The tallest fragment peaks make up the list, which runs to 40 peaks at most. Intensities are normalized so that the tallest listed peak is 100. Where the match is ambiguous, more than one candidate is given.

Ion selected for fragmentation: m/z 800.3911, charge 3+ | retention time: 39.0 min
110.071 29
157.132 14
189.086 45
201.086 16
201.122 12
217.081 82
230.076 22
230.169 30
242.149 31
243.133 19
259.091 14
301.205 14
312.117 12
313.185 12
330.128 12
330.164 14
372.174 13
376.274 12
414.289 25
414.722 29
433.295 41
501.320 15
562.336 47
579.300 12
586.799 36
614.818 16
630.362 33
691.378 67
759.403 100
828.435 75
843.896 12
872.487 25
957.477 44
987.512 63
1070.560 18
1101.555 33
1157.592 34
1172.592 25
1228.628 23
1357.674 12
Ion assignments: immonium H = 110.07, a2 = 189.09, int(EA) = 201.09, int(SL) = 201.12, b2 = 217.08, whole tag = 230.17, int(LQ) = 242.15, int(EL) = 243.13, int(EE) = 259.09, int(EEA-H2O) = 312.12, int(LQA) = 313.19, int(EEA) = 330.13, b3 = 330.16, int(LEE) = 372.17, y1 = 376.27, y5^2 = 414.72, y2 = 433.30, y3 = 562.34, y8^2 = 579.30, y9^2 = 614.82, y4 = 691.38, y5 = 828.44, y13^2 = 843.90, y6 = 957.48, y7 = 1070.56, y8 = 1157.59, y9 = 1228.63, y10 = 1357.67
Possible identities:
  SELQAALEEAEASLEHEEGK(tmt) | confident
Mods: a TMT 6/10/11-plex tag on K20
Monoisotopic mass: 2398.1703 Da
Precursor error: -7.8 ppm
Share of listed intensity explained: 66%
Residues the ladder does not order: S1-E2, Q4-L7, E8-A10

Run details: The digesting enzyme was trypsin. Spectra were acquired by HCD fragmentation.